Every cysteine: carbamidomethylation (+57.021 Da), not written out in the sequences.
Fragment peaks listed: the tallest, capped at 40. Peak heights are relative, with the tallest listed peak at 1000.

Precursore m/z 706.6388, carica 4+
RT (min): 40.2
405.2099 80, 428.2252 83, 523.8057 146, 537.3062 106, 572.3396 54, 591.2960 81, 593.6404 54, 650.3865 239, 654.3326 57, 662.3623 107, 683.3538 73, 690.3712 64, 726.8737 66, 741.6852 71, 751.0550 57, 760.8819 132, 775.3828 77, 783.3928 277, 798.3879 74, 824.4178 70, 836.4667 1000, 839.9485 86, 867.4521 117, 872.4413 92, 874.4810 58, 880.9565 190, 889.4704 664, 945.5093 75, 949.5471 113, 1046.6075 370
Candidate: VIINYRDAKEYLQGNPLWLQYVK
Confidence: good
Next best: -
Modified residues: none
Elemental formula: C133H203N33O35
Monoisotopic mass: 2822.5119 Da
Error: +5.0 ppm
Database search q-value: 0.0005
Measured neutral mass: 2822.526 Da
Residues the ladder does not order: V1-D7, K9-Y11, L12-N15, Q20-K23
Peak identities:
mz,ion
523.8057,y8 2+
537.3062,y4
591.2960,int. WLQY
650.3865,y5
683.3538,b11 2+
836.4667,y6
867.4521,y14-NH3 2+
874.4810,b7
880.9565,b15-NH3 2+
889.4704,b15 2+
945.5093,b8
949.5471,y7
1046.6075,y8

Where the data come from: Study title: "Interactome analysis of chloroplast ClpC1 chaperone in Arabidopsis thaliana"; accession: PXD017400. Taxonomy: Arabidopsis thaliana. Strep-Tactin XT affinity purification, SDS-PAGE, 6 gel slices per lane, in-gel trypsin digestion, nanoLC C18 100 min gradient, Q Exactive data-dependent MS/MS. Sample details: material: rosette leaf, StrepTactin affinity eluate. Protein digestion was performed with trypsin. What were the spectra measured on? Q Exactive.